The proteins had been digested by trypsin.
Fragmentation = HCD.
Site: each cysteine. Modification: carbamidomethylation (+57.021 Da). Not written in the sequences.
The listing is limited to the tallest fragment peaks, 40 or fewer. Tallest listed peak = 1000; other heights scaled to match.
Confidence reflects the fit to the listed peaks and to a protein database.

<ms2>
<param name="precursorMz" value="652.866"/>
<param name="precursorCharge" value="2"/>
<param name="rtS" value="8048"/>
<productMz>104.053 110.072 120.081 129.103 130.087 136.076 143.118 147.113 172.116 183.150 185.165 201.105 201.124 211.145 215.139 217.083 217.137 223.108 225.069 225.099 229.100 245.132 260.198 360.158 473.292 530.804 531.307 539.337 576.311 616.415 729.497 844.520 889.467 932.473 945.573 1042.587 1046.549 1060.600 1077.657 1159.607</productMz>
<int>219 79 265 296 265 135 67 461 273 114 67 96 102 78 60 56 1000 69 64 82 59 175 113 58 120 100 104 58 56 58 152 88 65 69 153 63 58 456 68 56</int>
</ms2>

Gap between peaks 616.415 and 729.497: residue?
For a gap of 113.082, the match is leucine or isoleucine (L/I), with residue mass 113.084.

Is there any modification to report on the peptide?
Yes, this peptide has deamidation on N3.

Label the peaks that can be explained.
217.137	a2
147.113	y1
1060.600	y9
129.103	y1-H2O
130.087	y1-NH3
104.053	imm(M)
245.132	b2
945.573	y8
729.497	y6
473.292	y8++
260.198	y2
531.307	y9++ iso1
201.124	int. LS
530.804	y9++
844.520	y7
1042.587	y9-H2O
616.415	y5
360.158	b3
217.083	int. N(deam)T

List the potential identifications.
MIN(deam)TDLSRILK (0.99)

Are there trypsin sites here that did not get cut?
Yes, 1; the enzyme did not cut after R8.

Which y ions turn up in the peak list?
y1, y2, y5, y6, y7, y8 and y9.

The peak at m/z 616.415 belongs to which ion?
That's y5 at m/z 616.415, in other words the last 5 residues (SRILK), charge 1+.

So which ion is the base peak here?
mz=217.137; ion=a2; description=the first 2 residues (MI), charge 1+, minus CO